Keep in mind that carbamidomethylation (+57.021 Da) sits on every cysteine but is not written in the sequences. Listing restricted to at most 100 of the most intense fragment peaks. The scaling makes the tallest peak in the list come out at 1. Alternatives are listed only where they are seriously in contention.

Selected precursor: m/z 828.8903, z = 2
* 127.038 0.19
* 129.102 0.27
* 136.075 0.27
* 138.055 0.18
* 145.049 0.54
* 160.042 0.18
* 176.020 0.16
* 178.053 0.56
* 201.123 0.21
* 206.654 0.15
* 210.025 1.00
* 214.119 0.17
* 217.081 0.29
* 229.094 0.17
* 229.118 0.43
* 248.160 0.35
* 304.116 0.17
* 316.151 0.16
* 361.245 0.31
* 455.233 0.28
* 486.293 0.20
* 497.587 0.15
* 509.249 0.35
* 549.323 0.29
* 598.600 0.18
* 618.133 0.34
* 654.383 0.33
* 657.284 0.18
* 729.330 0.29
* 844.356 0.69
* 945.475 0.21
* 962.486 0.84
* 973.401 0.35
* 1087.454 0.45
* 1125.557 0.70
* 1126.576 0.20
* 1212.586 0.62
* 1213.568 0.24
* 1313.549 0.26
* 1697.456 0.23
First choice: LDSESYGNQNSTITK 99%
Modifications: none
Elemental formula: C68H109N19O29
Calculated mass: 1655.7639 Da
Intensity explained: 37%
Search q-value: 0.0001
Order not shown by the fragments: L1-D2, G7-N10, S11-T12, T14-K15
Matched peaks:
248.160 y2
361.245 y3
549.323 y5
962.486 y9
1125.557 y10
1212.586 y11
229.118 b2
316.151 b3
129.102 y1-H2O
945.475 y9-NH3
201.123 a2
304.116 internal-SES
136.075 Y immonium

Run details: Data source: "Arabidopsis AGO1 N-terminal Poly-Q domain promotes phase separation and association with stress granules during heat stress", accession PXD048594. The sample was sourced from Arabidopsis thaliana. Sample details: material: seedlings, GFP immunoprecipitate. Proteins were cut into peptides with trypsin. Instrument = Q Exactive Plus.